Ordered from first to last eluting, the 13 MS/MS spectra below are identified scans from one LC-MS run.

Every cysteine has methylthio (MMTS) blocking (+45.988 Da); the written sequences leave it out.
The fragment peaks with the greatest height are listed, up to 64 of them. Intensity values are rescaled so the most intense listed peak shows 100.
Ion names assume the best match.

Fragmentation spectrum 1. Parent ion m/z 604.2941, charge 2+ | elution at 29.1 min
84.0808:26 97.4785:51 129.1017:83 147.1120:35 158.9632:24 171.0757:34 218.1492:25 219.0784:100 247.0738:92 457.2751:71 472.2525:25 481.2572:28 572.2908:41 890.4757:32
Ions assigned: 147.1120 [y1 +K]; 218.1492 [y2 +A]; 457.2751 [y5 +PAA]; 890.4757 [y9]; 481.2572 [y10++ +A]; 247.0738 [b2 +DM]; 129.1017 [y1-H2O]; 472.2525 [y10-H2O++]; 219.0784 [a2]; 572.2908 [p-CH4SO++]; 84.0808 [immonium K-NH3]
Best hit: DMAGTM(+15.99)KPAAAK (0.90)
Molecular formula: C49H86N14O17S2
Explained intensity: 84%

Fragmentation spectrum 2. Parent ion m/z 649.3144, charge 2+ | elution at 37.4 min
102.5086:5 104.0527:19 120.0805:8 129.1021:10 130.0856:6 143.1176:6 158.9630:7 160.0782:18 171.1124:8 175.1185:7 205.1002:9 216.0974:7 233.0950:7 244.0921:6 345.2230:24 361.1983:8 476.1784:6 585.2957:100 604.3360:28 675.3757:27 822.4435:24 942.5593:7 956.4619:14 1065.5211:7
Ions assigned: 604.3360 [y6]; 675.3757 [y7 +A]; 822.4435 [y8 +F]; 1065.5211 [y10 +NE]; 233.0950 [b2 +MT]; 476.1784 [b4 +NE]; 129.1021 [y1-H2O]; 130.0856 [y1-NH3]; 205.1002 [a2]; 216.0974 [internal-GGT]; 104.0527 [immonium M]; 120.0805 [immonium F]
Best hit: MTNEFAGGTNKK (0.90)
Molecular formula: C54H88N16O19S
Explained intensity: 43%

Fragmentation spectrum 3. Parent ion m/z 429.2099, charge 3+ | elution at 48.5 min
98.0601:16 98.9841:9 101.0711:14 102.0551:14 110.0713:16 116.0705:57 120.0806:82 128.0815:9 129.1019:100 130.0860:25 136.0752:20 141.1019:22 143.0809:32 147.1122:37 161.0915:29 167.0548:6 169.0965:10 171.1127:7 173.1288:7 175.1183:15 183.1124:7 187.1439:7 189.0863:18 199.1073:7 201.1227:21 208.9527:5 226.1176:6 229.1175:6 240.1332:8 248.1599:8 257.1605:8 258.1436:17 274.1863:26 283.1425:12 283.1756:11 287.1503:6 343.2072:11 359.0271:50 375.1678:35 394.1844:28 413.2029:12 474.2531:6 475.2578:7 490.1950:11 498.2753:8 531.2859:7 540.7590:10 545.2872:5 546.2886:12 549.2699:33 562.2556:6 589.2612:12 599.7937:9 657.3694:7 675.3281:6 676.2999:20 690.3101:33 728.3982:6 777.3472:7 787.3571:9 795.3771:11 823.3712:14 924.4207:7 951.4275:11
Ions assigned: 147.1122 [y1 +K]; 549.2699 [y8++]; 599.7937 [y9++ +T]; 189.0863 [b2 +ST]; 129.1019 [y1-H2O]; 130.0860 [y1-NH3]; 257.1605 [y2-H2O]; 258.1436 [y2-NH3]; 777.3472 [y6-NH3]; 540.7590 [y8-NH3++]; 474.2531 [b4-H2O]; 161.0915 [a2]; 101.0711 [immonium Q]; 102.0551 [immonium E]; 120.0806 [immonium F]
Best hit: STFREENFQK (0.90)
Molecular formula: C56H84N16O19
Explained intensity: 37%

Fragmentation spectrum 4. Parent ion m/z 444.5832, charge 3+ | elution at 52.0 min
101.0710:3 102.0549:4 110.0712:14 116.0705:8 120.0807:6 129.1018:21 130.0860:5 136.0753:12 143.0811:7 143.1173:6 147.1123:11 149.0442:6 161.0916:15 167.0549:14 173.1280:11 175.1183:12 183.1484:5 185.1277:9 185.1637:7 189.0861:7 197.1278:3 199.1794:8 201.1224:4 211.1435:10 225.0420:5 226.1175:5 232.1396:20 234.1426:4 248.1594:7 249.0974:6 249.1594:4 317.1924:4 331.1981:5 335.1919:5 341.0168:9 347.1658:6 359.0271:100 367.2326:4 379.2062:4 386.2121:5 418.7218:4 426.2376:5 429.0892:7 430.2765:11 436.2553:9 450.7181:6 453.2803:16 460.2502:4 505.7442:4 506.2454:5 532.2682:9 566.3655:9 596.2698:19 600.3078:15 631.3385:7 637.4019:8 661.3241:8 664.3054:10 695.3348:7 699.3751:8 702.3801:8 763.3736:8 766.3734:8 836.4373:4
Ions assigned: 147.1123 [y1 +K]; 234.1426 [y2 +S]; 335.1919 [y3 +T]; 596.2698 [y5 +NM(+15.99)]; 695.3348 [y6 +V]; 766.3734 [y7 +A]; 453.2803 [b4]; 566.3655 [b5 +I]; 637.4019 [b6 +A]; 129.1018 [y1-H2O]; 130.0860 [y1-NH3]; 532.2682 [y5-CH4SO]; 631.3385 [y6-CH4SO]; 702.3801 [y7-CH4SO]; 226.1175 [b2-NH3]; 436.2553 [b4-NH3]
Best hit: NKPLIAVNM(+15.99)TSK (0.99)
Molecular formula: C57H102N16O18S
Explained intensity: 25%

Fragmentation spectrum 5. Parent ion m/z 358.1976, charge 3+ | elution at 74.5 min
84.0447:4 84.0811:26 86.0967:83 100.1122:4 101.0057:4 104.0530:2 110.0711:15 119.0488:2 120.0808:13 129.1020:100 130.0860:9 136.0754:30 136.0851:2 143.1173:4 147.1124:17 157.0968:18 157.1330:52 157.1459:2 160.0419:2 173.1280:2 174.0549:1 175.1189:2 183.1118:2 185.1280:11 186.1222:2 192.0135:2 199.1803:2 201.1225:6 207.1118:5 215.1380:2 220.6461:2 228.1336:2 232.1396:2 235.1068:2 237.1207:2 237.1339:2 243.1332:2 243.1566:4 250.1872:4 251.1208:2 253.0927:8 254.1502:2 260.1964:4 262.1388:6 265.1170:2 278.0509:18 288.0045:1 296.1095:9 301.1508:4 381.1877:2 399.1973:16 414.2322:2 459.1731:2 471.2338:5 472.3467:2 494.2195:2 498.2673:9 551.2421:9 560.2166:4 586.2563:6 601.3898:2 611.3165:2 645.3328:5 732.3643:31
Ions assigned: 147.1124 [y1 +K]; 262.1388 [y2 +D]; 399.1973 [y3 +H]; 498.2673 [y4 +V]; 645.3328 [y5 +F]; 732.3643 [y6 +S]; 157.0968 [b2 +GV]; 228.1336 [b3 +A]; 130.0860 [y1-NH3]; 381.1877 [y3-H2O]; 129.1020 [a2]; 157.1330 [internal-AI-CO]; 173.1280 [internal-IS-CO]; 183.1118 [internal-IS-H2O]; 185.1280 [internal-AI]; 201.1225 [internal-IS]; 207.1118 [internal-SF-CO]; 235.1068 [internal-SF]; 237.1339 [internal-VH]; 253.0927 [internal-HD]; 471.2338 [internal-SFVH]; 84.0811 [immonium K-NH3]; 86.0967 [immonium L/I]; 110.0711 [immonium H]; 120.0808 [immonium F]
Best hit: GVAISFVHDK (0.99)
Molecular formula: C49H77N13O14
Explained intensity: 74%
Probably co-isolated: GKDLVTYCK [z=3] - 186.1222 [b2]; 296.1095 [y2]; 301.1508 [b3]; 414.2322 [b4]; 459.1731 [y3]; 560.2166 [y4]

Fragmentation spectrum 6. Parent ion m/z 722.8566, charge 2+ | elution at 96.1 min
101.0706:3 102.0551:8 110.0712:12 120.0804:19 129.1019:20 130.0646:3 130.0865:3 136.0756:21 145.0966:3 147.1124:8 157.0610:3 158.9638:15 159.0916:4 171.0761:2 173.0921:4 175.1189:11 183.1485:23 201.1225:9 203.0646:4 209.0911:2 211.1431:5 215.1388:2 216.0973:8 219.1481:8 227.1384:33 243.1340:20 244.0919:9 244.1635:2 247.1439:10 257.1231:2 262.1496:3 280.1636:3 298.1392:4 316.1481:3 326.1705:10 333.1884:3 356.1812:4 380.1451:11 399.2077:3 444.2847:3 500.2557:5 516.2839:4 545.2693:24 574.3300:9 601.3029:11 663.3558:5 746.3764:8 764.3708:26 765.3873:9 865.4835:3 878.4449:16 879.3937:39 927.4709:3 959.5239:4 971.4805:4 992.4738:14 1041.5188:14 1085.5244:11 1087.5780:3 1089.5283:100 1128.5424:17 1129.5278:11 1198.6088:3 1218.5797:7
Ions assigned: 175.1189 [y1 +R]; 262.1496 [y2 +S]; 399.2077 [y3 +H]; 500.2557 [y4 +T]; 601.3029 [y5 +T]; 764.3708 [y6 +Y]; 879.3937 [y7 +D]; 992.4738 [y8 +I]; 1089.5283 [y9 +P]; 545.2693 [y9++]; 1218.5797 [y10 +E]; 227.1384 [b2 +(+42.01)-AL]; 356.1812 [b3 +E]; 183.1485 [internal-PI-CO]; 211.1431 [internal-PI]; 215.1388 [internal-LE-CO]; 243.1340 [internal-LE]; 326.1705 [internal-PID]; 380.1451 [internal-DYT]; 102.0551 [immonium E]; 110.0712 [immonium H]; 136.0756 [immonium Y]
Best hit: (+42.01)-ALEPIDYTTHSR (0.99)
Molecular formula: C63H97N17O22
Explained intensity: 58%

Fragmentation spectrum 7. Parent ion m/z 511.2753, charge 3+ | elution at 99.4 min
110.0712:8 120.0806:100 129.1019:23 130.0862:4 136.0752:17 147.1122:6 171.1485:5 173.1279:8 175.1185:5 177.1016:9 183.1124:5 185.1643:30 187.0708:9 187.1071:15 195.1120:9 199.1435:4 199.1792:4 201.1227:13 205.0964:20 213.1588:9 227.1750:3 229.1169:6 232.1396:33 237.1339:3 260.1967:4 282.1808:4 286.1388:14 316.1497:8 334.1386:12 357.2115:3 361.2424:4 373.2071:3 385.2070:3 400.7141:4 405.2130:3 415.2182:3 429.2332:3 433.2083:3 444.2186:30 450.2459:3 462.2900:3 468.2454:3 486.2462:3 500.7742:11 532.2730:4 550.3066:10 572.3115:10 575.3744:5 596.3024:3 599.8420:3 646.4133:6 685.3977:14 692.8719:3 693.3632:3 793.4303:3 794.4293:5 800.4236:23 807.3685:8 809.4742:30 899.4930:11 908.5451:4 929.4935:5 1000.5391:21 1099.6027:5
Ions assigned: 175.1185 [y1 +R]; 232.1396 [y2 +G]; 444.2186 [y4 +PD]; 572.3115 [y5 +K]; 685.3977 [y6 +L]; 800.4236 [y7 +D]; 400.7141 [y7++]; 899.4930 [y8 +V]; 450.2459 [y8++]; 1000.5391 [y9 +T]; 500.7742 [y9++]; 1099.6027 [y10 +V]; 550.3066 [y10++]; 599.8420 [y11++ +V]; 692.8719 [y13++ +GE]; 205.0964 [b2 +FG]; 334.1386 [b3 +E]; 433.2083 [b4 +V]; 532.2730 [b5 +V]; 177.1016 [a2]; 405.2130 [a4]; 171.1485 [internal-VV-CO]; 173.1279 [internal-VT-CO]; 183.1124 [internal-VT-H2O]; 187.0708 [internal-GE]; 199.1435 [internal-VV]; 201.1227 [internal-VT]; 229.1169 [internal-EV]; 286.1388 [internal-GEV]; 316.1497 [internal-TVD]; 357.2115 [internal-DLK]; 385.2070 [internal-GEVV]; 415.2182 [internal-VTVD]; 429.2332 [internal-EVVT]; 120.0806 [immonium F]
Best hit: FGEVVTVDLKPDGR (0.99)
Molecular formula: C68H110N18O22
Explained intensity: 65%

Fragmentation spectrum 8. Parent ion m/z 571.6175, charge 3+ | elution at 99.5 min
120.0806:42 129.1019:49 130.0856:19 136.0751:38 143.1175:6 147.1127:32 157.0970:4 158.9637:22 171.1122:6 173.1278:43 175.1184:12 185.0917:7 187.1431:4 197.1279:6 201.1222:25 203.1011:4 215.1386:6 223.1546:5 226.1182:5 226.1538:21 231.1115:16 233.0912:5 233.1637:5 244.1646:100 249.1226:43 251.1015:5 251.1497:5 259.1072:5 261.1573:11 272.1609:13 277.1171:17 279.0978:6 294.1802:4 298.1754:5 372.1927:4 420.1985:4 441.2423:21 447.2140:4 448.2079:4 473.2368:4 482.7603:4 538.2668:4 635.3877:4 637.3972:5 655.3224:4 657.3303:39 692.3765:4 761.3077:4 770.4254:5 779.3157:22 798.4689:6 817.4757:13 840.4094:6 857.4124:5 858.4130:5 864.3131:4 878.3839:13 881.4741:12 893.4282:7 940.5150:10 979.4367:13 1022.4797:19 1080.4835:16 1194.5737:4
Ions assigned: 147.1127 [y1 +K]; 244.1646 [y2 +P]; 277.1171 [b2 +EF]; 893.4282 [b8]; 1022.4797 [b9 +E]; 129.1019 [y1-H2O]; 130.0856 [y1-NH3]; 226.1538 [y2-H2O]; 259.1072 [b2-H2O]; 372.1927 [b3-H2O]; 473.2368 [b4-H2O]; 249.1226 [a2]; 120.0806 [immonium F]
Best hit: EFLTTVSDEGFKDPK (0.90)
Molecular formula: C77H117N17O27
Explained intensity: 42%

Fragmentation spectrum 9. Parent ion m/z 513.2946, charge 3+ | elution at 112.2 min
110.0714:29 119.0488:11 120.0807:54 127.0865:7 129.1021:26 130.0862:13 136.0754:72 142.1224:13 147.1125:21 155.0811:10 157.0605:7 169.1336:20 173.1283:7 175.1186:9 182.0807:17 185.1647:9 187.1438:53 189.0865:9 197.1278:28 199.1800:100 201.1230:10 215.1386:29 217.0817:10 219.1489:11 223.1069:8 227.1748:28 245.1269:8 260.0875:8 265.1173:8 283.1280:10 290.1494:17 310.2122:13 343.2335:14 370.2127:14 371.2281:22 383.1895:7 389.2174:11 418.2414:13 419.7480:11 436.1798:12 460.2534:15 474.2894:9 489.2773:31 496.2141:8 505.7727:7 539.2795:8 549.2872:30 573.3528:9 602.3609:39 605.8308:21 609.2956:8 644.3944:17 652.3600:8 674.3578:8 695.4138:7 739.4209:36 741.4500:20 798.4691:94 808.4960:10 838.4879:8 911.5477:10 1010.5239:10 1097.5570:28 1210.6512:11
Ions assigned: 175.1186 [y1 +R]; 418.2414 [y4 +SVG]; 489.2773 [y5 +A]; 602.3609 [y6 +L]; 739.4209 [y7 +H]; 370.2127 [y7++]; 838.4879 [y8 +V]; 419.7480 [y8++]; 505.7727 [y10++ +GD]; 549.2872 [y11++ +S]; 1210.6512 [y12 +L]; 605.8308 [y12++]; 215.1386 [b2 +IT]; 197.1278 [b2-H2O]; 310.2122 [b3-H2O]; 187.1438 [a2]; 260.0875 [internal-SGD]; 371.2281 [internal-ILSG]; 110.0714 [immonium H]
Best hit: ITILSGDVHLASVGR (0.99)
Molecular formula: C67H116N20O21
Explained intensity: 33%

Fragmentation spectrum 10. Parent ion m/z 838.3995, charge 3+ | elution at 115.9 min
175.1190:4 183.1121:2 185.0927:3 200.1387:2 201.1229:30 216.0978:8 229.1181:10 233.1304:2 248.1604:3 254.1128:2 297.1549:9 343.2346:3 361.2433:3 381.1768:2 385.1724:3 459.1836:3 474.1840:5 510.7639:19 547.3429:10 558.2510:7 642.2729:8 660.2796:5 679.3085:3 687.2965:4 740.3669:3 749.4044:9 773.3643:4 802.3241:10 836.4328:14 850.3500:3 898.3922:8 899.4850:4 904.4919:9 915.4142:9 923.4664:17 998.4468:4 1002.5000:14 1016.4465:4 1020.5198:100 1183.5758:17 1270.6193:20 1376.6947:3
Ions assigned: 248.1604 [y2 +TK]; 361.2433 [y3 +L]; 547.3429 [y5 +SV]; 749.4044 [y7 +SD]; 836.4328 [y8 +S]; 923.4664 [y9 +S]; 1020.5198 [y10 +P]; 510.7639 [y10++]; 1183.5758 [y11 +Y]; 1270.6193 [y12 +S]; 229.1181 [b2 +DI]; 558.2510 [b5 +SNQ]; 687.2965 [b6 +E]; 802.3241 [b7 +D]; 915.4142 [b8 +I]; 1016.4465 [b9 +T]; 343.2346 [y3-H2O]; 1002.5000 [y10-H2O]; 740.3669 [y14-H2O++]; 898.3922 [b8-NH3]; 998.4468 [b9-H2O]; 201.1229 [a2]; 185.0927 [internal-PS]; 216.0978 [internal-TN]; 459.1836 [internal-SNQE]; 474.1840 [internal-PSSSD]
Best hit: DISNQEDITNISYPSSSDSVLTK (0.99)
Molecular formula: C105H169N27O44
Explained intensity: 84%

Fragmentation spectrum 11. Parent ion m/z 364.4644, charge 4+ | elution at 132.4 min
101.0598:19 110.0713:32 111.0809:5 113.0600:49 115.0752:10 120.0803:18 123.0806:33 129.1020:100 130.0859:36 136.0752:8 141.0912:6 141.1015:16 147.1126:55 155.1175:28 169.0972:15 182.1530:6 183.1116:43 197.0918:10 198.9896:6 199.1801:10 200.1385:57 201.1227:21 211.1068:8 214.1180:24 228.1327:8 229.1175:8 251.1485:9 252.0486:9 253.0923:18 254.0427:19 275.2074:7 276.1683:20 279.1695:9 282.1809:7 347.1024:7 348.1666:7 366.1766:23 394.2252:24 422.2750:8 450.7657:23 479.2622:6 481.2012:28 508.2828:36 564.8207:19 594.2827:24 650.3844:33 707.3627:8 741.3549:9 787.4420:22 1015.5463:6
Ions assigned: 147.1126 [y1 +K]; 275.2074 [y2 +K]; 422.2750 [y3 +F]; 650.3844 [y5 +DI]; 787.4420 [y6 +H]; 394.2252 [y6++]; 450.7657 [y7++ +L]; 1015.5463 [y8 +D]; 508.2828 [y8++]; 564.8207 [y9++ +I]; 214.1180 [b2 +VN]; 129.1020 [y1-H2O]; 130.0859 [y1-NH3]; 197.0918 [b2-NH3]; 366.1766 [internal-DLH]; 479.2622 [internal-IDLH]; 481.2012 [internal-DLHD]; 110.0713 [immonium H]; 120.0803 [immonium F]
Best hit: VNIIDLHDIFKK (0.99)
Molecular formula: C68H111N17O18
Explained intensity: 51%

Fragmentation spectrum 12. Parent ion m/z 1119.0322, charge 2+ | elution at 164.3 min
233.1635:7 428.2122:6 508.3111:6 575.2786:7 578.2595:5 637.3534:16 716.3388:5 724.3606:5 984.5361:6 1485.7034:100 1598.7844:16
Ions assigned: 508.3111 [y4]; 637.3534 [y5 +E]; 984.5361 [y8 +SLF]; 1485.7034 [y13]; 1598.7844 [y14 +L]; 575.2786 [b6-CH4SO]; 233.1635 [a2]
Best hit: FLGSSM(+15.99)LPSDSDSLFETLFK (0.90)
Molecular formula: C101H153N21O34S
Explained intensity: 88%

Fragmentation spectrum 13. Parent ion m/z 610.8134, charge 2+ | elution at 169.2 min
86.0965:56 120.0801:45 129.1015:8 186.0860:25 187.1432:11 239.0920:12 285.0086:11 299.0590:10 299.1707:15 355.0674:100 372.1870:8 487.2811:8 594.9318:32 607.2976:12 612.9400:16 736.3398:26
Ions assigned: 607.2976 [y5]; 736.3398 [y6 +E]; 372.1870 [b3 +(-17.03)-QIF]; 86.0965 [immonium L/I]; 120.0801 [immonium F]
Best hit: (-17.03)-QIFLEACIVR (0.90)
Molecular formula: C55H89N13O14S2
Explained intensity: 37%

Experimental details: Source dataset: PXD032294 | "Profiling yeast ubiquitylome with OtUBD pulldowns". The origin of the sample is Saccharomyces cerevisiae. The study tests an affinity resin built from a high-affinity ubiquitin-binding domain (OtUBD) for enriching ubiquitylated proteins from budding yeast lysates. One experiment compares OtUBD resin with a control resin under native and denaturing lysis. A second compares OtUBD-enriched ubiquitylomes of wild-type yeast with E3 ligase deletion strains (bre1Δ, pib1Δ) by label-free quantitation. Recorded for this sample: material: whole cell lysate, affinity pulldown eluate; medium: YPD; time: mid-exponential phase. Digested with trypsin. What were the spectra measured on? Q Exactive.